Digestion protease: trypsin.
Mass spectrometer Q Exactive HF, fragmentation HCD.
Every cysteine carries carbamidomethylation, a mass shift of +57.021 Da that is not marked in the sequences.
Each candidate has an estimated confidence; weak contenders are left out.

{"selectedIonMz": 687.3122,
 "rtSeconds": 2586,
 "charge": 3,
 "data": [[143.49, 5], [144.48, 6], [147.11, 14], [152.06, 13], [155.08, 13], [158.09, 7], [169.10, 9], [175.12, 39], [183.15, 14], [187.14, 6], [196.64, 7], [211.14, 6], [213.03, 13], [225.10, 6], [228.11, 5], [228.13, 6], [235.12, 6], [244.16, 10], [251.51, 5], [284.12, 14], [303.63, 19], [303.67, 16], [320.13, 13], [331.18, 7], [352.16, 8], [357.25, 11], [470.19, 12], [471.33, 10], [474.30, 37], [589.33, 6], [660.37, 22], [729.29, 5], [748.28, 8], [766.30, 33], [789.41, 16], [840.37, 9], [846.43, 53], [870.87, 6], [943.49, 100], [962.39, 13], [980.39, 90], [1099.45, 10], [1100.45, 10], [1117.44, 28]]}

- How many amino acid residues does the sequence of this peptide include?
  The peptide is 18 residues long.

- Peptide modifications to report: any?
  No reportable modification.

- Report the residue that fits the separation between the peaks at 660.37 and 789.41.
  The gap equals 129.04 and corresponds to glutamate (E), which has a residue mass of 129.04.

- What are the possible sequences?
  ESRDYDVDHPGEADSVLR
Probability: 0.99

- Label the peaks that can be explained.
  155.08 internal PG
158.09 y1-NH3
175.12 y1
235.12 internal HP
284.12 internal PGE
352.16 internal VDH
470.19 internal PGEAD
474.30 y4
589.33 y5
660.37 y6
748.28 b6-H2O
766.30 b6
789.41 y7
846.43 y8
943.49 y9
962.39 b8-H2O
980.39 b8
1099.45 b9-H2O
1100.45 b9-H2O 13C
1117.44 b9